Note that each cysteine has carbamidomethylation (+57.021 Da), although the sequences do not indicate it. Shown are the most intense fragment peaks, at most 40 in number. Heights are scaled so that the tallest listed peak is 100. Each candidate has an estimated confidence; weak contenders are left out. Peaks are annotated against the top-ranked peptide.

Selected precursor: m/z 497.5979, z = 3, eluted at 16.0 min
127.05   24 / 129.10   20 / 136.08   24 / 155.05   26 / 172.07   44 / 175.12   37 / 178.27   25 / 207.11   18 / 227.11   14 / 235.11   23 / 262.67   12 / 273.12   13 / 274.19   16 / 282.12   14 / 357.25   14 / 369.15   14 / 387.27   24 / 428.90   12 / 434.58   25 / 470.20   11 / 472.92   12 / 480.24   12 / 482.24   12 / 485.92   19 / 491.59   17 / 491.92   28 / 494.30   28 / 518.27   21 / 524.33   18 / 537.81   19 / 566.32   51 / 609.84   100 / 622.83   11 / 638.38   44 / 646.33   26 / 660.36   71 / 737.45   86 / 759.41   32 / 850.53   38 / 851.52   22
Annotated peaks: y(1) = 175.12, y(2) = 274.19, y(3) = 387.27, y(4) = 524.33, y(4)^2 = 262.67, y(5) = 638.38, y(6) = 737.45, y(7) = 850.53, y(8)^2 = 494.30, y(9)^2 = 537.81, y(10)^2 = 566.32, y(11)^2 = 609.84, y(12)^2 = 660.36, b(2) = 172.07, b(3) = 273.12, b(2)-NH3 = 155.05, precursor-H2O^3 = 491.59, precursor-NH3^3 = 491.92, GSH internal = 282.12, SGSH internal = 369.15
Sequence: GNTSGSHIVNHLVR
Confidence in the match: 0.99
Chemical formula: C62H103N23O20
Bond coverage: 12 of 13
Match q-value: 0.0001
Protein: Regulator of nonsense transcripts 1 (Upf1, Q9EPU0)
Location: 144-157
Organism: Mus musculus
Order taken from the database: G1-N2

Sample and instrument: The sample was prepared from Mus musculus. The sample: material: brain; time: adult; extract: 80S ribosome (monosome) proteins. Peptides were generated by digestion with trypsin. Run on Orbitrap Fusion Lumos, fragmented with HCD.